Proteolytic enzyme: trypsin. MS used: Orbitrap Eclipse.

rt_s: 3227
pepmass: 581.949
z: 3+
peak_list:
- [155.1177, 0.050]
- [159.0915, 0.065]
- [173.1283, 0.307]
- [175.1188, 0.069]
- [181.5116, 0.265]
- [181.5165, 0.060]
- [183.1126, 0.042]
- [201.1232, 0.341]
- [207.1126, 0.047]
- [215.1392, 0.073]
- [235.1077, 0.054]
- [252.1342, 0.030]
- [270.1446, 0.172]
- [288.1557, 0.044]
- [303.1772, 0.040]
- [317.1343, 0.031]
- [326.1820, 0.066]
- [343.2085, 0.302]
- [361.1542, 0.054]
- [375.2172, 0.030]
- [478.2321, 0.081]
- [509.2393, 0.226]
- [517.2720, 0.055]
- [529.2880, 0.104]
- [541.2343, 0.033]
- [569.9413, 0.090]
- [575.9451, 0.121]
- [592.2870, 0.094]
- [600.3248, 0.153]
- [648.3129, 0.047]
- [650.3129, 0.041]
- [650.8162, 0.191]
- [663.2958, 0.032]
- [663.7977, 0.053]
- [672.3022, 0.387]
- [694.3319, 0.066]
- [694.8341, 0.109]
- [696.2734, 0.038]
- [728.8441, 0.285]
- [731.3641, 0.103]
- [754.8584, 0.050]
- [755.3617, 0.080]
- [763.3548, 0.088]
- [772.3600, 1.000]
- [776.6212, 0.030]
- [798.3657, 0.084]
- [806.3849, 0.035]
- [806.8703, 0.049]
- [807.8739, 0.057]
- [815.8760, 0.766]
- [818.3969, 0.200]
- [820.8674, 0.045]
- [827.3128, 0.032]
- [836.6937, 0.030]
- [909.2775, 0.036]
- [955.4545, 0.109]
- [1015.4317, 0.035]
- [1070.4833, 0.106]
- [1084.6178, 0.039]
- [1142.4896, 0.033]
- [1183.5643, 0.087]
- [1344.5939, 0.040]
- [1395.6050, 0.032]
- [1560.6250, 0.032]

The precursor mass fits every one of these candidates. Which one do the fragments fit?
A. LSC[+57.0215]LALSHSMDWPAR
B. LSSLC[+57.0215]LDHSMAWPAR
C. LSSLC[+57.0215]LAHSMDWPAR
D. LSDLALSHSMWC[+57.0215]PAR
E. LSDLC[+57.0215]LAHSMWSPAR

B - LSSLC[+57.0215]LDHSMAWPAR.

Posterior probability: 0.99
Identified fragments:
immonium W: 159.0915
a2: 173.1283
y1: 175.1188
b2-H2O: 183.1126
b2: 201.1232
b3-H2O: 270.1446
b3: 288.1557
y3-NH3: 326.1820
y3: 343.2085
SLC[+57.0215] internal: 361.1542
y8²⁺: 478.2321
y4: 529.2880
prec-H2O³⁺: 575.9451
y10²⁺: 592.2870
y5: 600.3248
y11-H2O²⁺: 663.2958
y11²⁺: 672.3022
y12²⁺: 728.8441
y6: 731.3641
y13-H2O²⁺: 763.3548
y13²⁺: 772.3600
y14-H2O²⁺: 806.8703
y14²⁺: 815.8760
y7: 818.3969
y8: 955.4545
y9: 1070.4833
y10: 1183.5643